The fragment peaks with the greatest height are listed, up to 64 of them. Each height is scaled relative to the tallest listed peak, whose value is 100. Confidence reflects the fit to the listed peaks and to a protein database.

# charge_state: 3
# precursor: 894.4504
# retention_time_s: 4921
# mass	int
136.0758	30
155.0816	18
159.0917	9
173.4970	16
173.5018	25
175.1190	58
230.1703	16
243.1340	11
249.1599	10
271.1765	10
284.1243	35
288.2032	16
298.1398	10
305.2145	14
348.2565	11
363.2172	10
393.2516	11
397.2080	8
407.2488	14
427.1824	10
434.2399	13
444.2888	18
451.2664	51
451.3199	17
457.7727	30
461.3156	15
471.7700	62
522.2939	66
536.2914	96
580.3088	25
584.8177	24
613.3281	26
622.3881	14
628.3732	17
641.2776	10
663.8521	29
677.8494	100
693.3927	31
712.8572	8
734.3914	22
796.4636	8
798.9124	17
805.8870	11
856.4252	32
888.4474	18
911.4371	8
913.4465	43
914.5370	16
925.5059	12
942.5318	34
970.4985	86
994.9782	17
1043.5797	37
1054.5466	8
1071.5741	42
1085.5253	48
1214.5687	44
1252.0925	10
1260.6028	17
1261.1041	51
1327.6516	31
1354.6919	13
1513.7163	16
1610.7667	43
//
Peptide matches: {"[TMTpro]-RPSPAEEPGELEDNYLEYLR": 0.99}
Calculated mass: 2680.3305 Da; Backbone bonds with an ion: 16 of 19; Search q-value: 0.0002; Protein: FHF complex subunit HOOK-interacting protein 1B (Fhip1b, A0ABK0LEE8); Residues: 551-570; Neutral mass: 2680.329 Da
Peak labels: imm. Y at 136.0758, internal PG at 155.0816, y1 at 175.1190, internal EL at 243.1340, y2-NH3 at 271.1765, internal EPG at 284.1243, y2 at 288.2032, internal PAE at 298.1398, tag ion at 305.2145, b4-NH3++ at 363.2172, internal PGEL at 397.2080, b5++ at 407.2488, internal PAEE at 427.1824, y3-NH3 at 434.2399, y3 at 451.2664, b1 at 461.3156, b6++ at 471.7700, b7++ at 536.2914, y4 at 580.3088, b8++ at 584.8177, b9++ at 613.3281, b3-NH3 at 628.3732, internal PGELED at 641.2776, b10++ at 677.8494, y5 at 693.3927, b11++ at 734.3914, b5-NH3 at 796.4636, b12++ at 798.9124, y13++ at 805.8870, b13++ at 856.4252, p-H2O+++ at 888.4474, b14++ at 913.4465, a6 at 914.5370, b6-NH3 at 925.5059, b6 at 942.5318, y7 at 970.4985, b15++ at 994.9782, a7 at 1043.5797, b7-NH3 at 1054.5466, b7 at 1071.5741, y8 at 1085.5253, y9 at 1214.5687, y10 at 1327.6516, b10 at 1354.6919, y12 at 1513.7163, y13 at 1610.7667

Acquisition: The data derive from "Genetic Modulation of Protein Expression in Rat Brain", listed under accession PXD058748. The sample originates from Rattus norvegicus. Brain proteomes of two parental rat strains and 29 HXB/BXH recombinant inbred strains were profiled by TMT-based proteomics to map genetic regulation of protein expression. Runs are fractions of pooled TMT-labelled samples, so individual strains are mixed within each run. Sample details: material: whole brain. The digesting enzyme was trypsin. The spectra come from Orbitrap Fusion, and fragmentation was by HCD.